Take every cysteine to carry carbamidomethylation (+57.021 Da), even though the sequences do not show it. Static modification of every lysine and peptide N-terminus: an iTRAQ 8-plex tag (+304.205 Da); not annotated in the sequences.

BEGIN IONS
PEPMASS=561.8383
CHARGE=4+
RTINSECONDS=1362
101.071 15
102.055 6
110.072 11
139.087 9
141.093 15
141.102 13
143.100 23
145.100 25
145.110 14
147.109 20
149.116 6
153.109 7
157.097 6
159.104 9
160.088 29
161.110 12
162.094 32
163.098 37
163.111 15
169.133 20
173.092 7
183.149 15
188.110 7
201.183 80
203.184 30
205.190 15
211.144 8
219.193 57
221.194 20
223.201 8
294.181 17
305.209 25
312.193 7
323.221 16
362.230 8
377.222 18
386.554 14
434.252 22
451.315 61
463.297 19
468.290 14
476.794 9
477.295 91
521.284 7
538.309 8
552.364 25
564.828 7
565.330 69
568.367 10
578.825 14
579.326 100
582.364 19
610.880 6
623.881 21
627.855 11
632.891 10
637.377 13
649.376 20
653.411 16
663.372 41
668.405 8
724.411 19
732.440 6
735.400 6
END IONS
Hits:
- ESKPLTAQQTTK	99%
Elemental formula: C77[13C]21H170N25[15N]3O30 | Monoisotopic mass: 2243.3253 Da | Backbone bonds with an ion: 10 of 11 | From protein: Fibronectin (FN1, P02751) | Protein's organism: Homo sapiens | Neutral mass: 2243.324 Da | Residues whose order the peaks leave open: P4-L5
Fragment matches: 477.295 = b3^2 | 451.315 = y1 | 305.209 = tag ion | 552.364 = y2 | 434.252 = b1 | 623.881 = b6-H2O^2 | 582.364 = b5^2 | 294.181 = internal-PLT-H2O | 653.411 = y3 | 101.071 = immonium Q | 468.290 = b3-H2O^2 | 637.377 = y9-H2O^2 | 632.891 = b6^2 | 668.405 = b7^2 | 312.193 = internal-PLT | 521.284 = b2 | 102.055 = immonium E | 732.440 = b8^2

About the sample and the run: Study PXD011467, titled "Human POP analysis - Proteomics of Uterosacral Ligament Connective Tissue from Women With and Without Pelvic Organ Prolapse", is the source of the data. organism=Homo sapiens. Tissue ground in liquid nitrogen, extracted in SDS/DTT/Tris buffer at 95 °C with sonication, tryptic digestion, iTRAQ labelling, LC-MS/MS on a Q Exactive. Proteins were cut into peptides with trypsin. Mass spectrometer used: Q Exactive.